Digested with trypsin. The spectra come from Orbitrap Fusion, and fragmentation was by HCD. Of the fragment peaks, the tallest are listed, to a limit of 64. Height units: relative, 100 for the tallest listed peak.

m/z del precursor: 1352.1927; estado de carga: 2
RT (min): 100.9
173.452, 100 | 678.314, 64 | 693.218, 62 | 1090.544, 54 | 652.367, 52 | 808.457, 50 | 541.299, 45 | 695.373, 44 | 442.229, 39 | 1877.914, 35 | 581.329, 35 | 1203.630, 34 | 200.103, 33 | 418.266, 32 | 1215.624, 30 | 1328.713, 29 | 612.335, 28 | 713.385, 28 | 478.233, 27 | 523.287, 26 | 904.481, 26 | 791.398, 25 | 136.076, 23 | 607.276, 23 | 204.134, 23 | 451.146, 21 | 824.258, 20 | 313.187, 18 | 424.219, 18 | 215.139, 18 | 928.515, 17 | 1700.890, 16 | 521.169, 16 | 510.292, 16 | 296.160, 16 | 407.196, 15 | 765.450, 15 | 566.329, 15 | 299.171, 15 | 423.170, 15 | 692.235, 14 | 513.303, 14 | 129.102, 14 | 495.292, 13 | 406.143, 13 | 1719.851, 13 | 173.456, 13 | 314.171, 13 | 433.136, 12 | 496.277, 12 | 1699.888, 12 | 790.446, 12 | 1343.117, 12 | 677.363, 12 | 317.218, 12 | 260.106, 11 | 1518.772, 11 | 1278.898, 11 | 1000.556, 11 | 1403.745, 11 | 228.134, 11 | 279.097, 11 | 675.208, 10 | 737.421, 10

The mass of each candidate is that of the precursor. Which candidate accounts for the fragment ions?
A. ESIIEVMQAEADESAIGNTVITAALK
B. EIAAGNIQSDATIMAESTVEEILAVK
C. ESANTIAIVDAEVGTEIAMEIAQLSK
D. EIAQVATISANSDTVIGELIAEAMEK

The answer is D.

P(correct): 99%
Assignments: 129.10 y1-H2O, 200.10 int AQ, 215.14 a2, 228.13 int QV, 296.16 b3-H2O, 299.17 int AQV, 313.19 int IAQ, 314.17 b3, 407.20 y3, 424.22 b4-H2O, 442.23 b4, 478.23 y4, 513.30 a5, 523.29 b5-H2O, 541.30 b5, 607.28 y5, 612.34 b6, 678.31 y6, 695.37 b7-H2O, 713.39 b7, 791.40 y7, 808.46 b8-H2O, 904.48 y8, 1090.54 y10, 1203.63 y11, 1403.75 y13, 1518.77 y14, 1719.85 y16, 1877.91 y18
Probable second peptide in the scan: QMYDGDMYGSGAVLSEAYIAYTIGK, charge 2, m/z 1352.12; its peaks: 204.13 y2, 260.11 b2, 317.22 y3, 418.27 y4, 423.17 b3, 581.33 y5, 652.37 y6, 765.45 y7, 928.52 y8, 1215.62 y11, 1328.71 y12, 1699.89 y17